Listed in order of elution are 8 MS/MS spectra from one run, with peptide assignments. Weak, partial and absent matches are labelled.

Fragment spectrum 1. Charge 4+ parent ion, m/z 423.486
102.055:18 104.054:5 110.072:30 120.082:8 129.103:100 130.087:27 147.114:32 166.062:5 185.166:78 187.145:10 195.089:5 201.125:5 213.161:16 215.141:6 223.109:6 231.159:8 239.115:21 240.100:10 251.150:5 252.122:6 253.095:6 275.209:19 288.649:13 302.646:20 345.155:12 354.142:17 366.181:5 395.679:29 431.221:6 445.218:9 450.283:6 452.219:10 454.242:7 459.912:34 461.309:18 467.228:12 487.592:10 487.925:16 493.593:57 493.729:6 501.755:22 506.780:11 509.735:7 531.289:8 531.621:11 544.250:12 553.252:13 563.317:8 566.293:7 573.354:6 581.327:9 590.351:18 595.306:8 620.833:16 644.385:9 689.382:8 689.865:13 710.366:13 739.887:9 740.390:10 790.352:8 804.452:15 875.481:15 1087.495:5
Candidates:
1. VITHDIHAN[+0.9840]VESVKK (99%)
Modified residues: deamidation on N9
Annotation:
102.055 18 imm. E
104.054 5 ?
110.072 30 imm. H
120.082 8 ?
129.103 100 y(1)-H2O
130.087 27 y(1)-NH3
147.114 32 y(1)
166.062 5 ?
185.166 78 a(2)
187.145 10 int(IT-CO)
195.089 5 ?
201.125 5 ?
213.161 16 b(2)
215.141 6 int(IT)
223.109 6 ?
231.159 8 y(4)²⁺
239.115 21 int(TH)
240.100 10 ?
251.150 5 int(IH)
252.122 6 ?
253.095 6 int(HD)
275.209 19 y(2)
288.649 13 ?
302.646 20 ?
345.155 12 ?
354.142 17 int(THD)
366.181 5 int(HDI)
395.679 29 ?
431.221 6 ?
445.218 9 ?
450.283 6 ?
452.219 10 ?
454.242 7 ?
459.912 34 y(12)³⁺
461.309 18 y(4)
467.228 12 int(ITHD)
487.592 10 ?
487.925 16 ?
493.593 57 y(13)³⁺
493.729 6 ?
501.755 22 b(9)²⁺
506.780 11 y(9)²⁺
509.735 7 ?
531.289 8 y(14)³⁺
531.621 11 y(14)³⁺ iso1
544.250 12 ?
553.252 13 ?
563.317 8 y(10)²⁺
566.293 7 b(5)
573.354 6 ?
581.327 9 ?
590.351 18 y(5)
595.306 8 ?
620.833 16 y(11)²⁺
644.385 9 ?
689.382 8 ?
689.865 13 ?
710.366 13 ?
739.887 9 y(13)²⁺
740.390 10 y(13)²⁺ iso1
790.352 8 ?
804.452 15 y(7)
875.481 15 y(8)
1087.495 5 ?

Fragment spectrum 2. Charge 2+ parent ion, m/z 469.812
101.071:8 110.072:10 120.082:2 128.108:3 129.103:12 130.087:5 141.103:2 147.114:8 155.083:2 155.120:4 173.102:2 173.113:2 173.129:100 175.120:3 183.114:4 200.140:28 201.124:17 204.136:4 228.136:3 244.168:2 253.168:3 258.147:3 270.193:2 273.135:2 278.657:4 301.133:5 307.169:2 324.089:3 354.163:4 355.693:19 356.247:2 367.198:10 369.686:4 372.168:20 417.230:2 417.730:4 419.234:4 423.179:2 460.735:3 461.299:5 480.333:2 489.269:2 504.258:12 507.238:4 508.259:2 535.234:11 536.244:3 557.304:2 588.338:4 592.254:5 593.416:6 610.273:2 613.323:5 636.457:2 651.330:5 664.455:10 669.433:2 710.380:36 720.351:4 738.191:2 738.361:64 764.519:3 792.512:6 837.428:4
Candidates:
1. IRPILAQK (75%)
2. none of these (25%)
Annotation:
101.071 8 imm. Q
110.072 10 ?
120.082 2 ?
128.108 3 ?
129.103 12 y(1)-H2O
130.087 5 y(1)-NH3
141.103 2 ?
147.114 8 y(1)
155.083 2 ?
155.120 4 ?
173.102 2 ?
173.113 2 ?
173.129 100 ?
175.120 3 ?
183.114 4 ?
200.140 28 ?
201.124 17 ?
204.136 4 ?
228.136 3 ?
244.168 2 ?
253.168 3 b(2)-NH3
258.147 3 y(2)-NH3
270.193 2 b(2)
273.135 2 ?
278.657 4 ?
301.133 5 ?
307.169 2 ?
324.089 3 ?
354.163 4 ?
355.693 19 ?
356.247 2 ?
367.198 10 ?
369.686 4 ?
372.168 20 ?
417.230 2 ?
417.730 4 ?
419.234 4 ?
423.179 2 ?
460.735 3 ?
461.299 5 precursor-NH3²⁺
480.333 2 b(4)
489.269 2 ?
504.258 12 ?
507.238 4 ?
508.259 2 ?
535.234 11 ?
536.244 3 ?
557.304 2 ?
588.338 4 ?
592.254 5 ?
593.416 6 b(5)
610.273 2 ?
613.323 5 ?
636.457 2 a(6)
651.330 5 ?
664.455 10 b(6)
669.433 2 y(6)
710.380 36 ?
720.351 4 ?
738.191 2 ?
738.361 64 ?
764.519 3 a(7)
792.512 6 b(7)
837.428 4 ?

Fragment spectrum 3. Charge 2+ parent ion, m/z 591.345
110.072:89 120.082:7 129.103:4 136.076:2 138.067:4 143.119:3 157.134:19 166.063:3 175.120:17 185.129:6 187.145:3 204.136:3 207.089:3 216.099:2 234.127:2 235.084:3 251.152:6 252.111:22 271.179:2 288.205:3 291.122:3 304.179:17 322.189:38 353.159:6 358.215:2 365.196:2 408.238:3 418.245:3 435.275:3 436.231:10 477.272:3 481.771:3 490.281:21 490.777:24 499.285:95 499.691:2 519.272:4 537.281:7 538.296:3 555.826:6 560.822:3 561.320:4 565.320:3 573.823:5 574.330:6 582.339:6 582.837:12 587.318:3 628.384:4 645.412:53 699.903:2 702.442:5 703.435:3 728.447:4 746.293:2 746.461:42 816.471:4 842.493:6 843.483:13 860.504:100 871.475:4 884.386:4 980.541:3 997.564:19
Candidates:
1. ALHNTPLFIR (99%)
Modified residues: none
Annotation:
110.072 89 imm. H
120.082 7 imm. F
129.103 4 ?
136.076 2 ?
138.067 4 ?
143.119 3 ?
157.134 19 a(2)
166.063 3 ?
175.120 17 y(1)
185.129 6 b(2)
187.145 3 ?
204.136 3 ?
207.089 3 ?
216.099 2 int(NT)
234.127 2 ?
235.084 3 ?
251.152 6 int(LH)
252.111 22 int(HN)
271.179 2 y(2)-NH3
288.205 3 y(2)
291.122 3 ?
304.179 17 b(3)-H2O
322.189 38 b(3)
353.159 6 int(HNT)
358.215 2 int(PLF)
365.196 2 int(LHN)
408.238 3 a(4)
418.245 3 y(3)-NH3
435.275 3 y(3)
436.231 10 b(4)
477.272 3 ?
481.771 3 ?
490.281 21 y(8)-H2O²⁺
490.777 24 y(8)-NH3²⁺
499.285 95 y(8)²⁺
499.691 2 ?
519.272 4 b(5)-H2O
537.281 7 b(5)
538.296 3 ?
555.826 6 y(9)²⁺
560.822 3 ?
561.320 4 ?
565.320 3 ?
573.823 5 ?
574.330 6 ?
582.339 6 precursor-H2O²⁺
582.837 12 precursor-NH3²⁺
587.318 3 ?
628.384 4 y(5)-NH3
645.412 53 y(5)
699.903 2 ?
702.442 5 ?
703.435 3 ?
728.447 4 y(6)-H2O
746.293 2 ?
746.461 42 y(6)
816.471 4 ?
842.493 6 y(7)-H2O
843.483 13 y(7)-NH3
860.504 100 y(7)
871.475 4 ?
884.386 4 ?
980.541 3 y(8)-NH3
997.564 19 y(8)

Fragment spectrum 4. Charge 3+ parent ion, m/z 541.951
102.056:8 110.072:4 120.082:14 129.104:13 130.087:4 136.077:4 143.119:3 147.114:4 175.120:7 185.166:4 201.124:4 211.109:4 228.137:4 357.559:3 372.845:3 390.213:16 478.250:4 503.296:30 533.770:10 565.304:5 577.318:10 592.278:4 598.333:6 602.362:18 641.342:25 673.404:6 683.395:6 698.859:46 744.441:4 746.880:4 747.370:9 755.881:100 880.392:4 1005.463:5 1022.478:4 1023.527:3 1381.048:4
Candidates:
1. INDSSLVEAAVLSQR with a sodium ion in place of a proton (+21.982 Da) (unlocalised) (90%)
Annotation:
102.056 8 ?
110.072 4 ?
120.082 14 ?
129.104 13 ?
130.087 4 ?
136.077 4 ?
143.119 3 ?
147.114 4 ?
175.120 7 y(1)
185.166 4 ?
201.124 4 int(SL)
211.109 4 b(2)-NH3
228.137 4 b(2)
357.559 3 ?
372.845 3 ?
390.213 16 y(3)
478.250 4 ?
503.296 30 y(4)
533.770 10 ?
565.304 5 ?
577.318 10 ?
592.278 4 ?
598.333 6 ?
602.362 18 y(5)
641.342 25 y(12)²⁺
673.404 6 y(6)
683.395 6 ?
698.859 46 y(13)²⁺
744.441 4 y(7)
746.880 4 y(14)-H2O²⁺
747.370 9 y(14)-NH3²⁺
755.881 100 y(14)²⁺
880.392 4 b(8)
1005.463 5 b(10)-NH3
1022.478 4 b(10)
1023.527 3 ?
1381.048 4 ?

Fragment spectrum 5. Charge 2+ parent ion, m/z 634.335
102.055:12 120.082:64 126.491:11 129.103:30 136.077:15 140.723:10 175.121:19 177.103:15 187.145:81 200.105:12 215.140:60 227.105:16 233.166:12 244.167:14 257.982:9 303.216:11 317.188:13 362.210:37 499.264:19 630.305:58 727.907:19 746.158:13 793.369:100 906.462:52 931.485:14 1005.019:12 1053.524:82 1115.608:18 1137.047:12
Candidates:
1. TLFLYMLD[-18.0106]NR (85%)
2. none of these (15%)
Modified residues: dehydration on D8
Annotation:
102.055 12 ?
120.082 64 imm. F
126.491 11 ?
129.103 30 ?
136.077 15 imm. Y
140.723 10 ?
175.121 19 y(1)
177.103 15 ?
187.145 81 a(2)
200.105 12 ?
215.140 60 b(2)
227.105 16 ?
233.166 12 ?
244.167 14 ?
257.982 9 ?
303.216 11 ?
317.188 13 ?
362.210 37 b(3)
499.264 19 y(4)
630.305 58 y(5)
727.907 19 ?
746.158 13 ?
793.369 100 y(6)
906.462 52 y(7)
931.485 14 ?
1005.019 12 ?
1053.524 82 y(8)
1115.608 18 ?
1137.047 12 ?

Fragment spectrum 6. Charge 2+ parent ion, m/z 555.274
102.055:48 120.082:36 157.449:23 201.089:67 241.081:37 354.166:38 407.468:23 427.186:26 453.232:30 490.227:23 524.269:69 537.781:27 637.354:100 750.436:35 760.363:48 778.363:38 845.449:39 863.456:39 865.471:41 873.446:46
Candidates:
1. EDDILAVIEA with a sodium ion in place of a proton (+21.982 Da) (unlocalised) (90%)
Annotation:
102.055 48 a(1)
120.082 36 ?
157.449 23 ?
201.089 67 ?
241.081 37 y(2)
354.166 38 y(3)
407.468 23 ?
427.186 26 ?
453.232 30 y(4)
490.227 23 ?
524.269 69 y(5)
537.781 27 ?
637.354 100 y(6)
750.436 35 y(7)
760.363 48 ?
778.363 38 ?
845.449 39 ?
863.456 39 ?
865.471 41 y(8)
873.446 46 ?

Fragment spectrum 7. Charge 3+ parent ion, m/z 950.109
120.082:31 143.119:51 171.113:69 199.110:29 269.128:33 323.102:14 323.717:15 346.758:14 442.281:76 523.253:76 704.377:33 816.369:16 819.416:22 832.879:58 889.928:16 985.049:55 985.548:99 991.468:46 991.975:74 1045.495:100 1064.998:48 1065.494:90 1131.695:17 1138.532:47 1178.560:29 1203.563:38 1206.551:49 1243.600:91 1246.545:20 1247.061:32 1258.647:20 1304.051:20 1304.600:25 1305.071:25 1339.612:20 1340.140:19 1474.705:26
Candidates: no peptide assigned

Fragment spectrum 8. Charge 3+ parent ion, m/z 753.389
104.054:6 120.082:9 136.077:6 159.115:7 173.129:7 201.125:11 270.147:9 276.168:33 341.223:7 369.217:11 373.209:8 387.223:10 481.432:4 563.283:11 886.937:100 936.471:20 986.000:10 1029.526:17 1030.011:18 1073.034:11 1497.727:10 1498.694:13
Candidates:
1. LSSVVPEALSMAFEVLTADTR plus a sodium ion in place of a proton (+21.982 Da), site not determined (40%)
2. none of these (60%)
Annotation:
104.054 6 imm. M
120.082 9 imm. F
136.077 6 ?
159.115 7 ?
173.129 7 a(2)
201.125 11 b(2)
270.147 9 b(3)-H2O
276.168 33 y(2)
341.223 7 ?
369.217 11 b(4)-H2O
373.209 8 int(SSVV)
387.223 10 b(4)
481.432 4 ?
563.283 11 y(5)
886.937 100 y(16)²⁺
936.471 20 y(17)²⁺
986.000 10 y(18)²⁺
1029.526 17 y(19)²⁺
1030.011 18 ?
1073.034 11 y(20)²⁺
1497.727 10 ?
1498.694 13 ?

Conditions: Conditions of this sample: material: cells; genotype: wild type; treatment: electron donor: methanol; dose: 20 mM; medium: sulfate basal medium with cobalt and vitamin B12; time: mid-exponential phase. Enzyme used for proteolysis: trypsin. Recorded with HCD fragmentation (instrument: Orbitrap Exploris 480).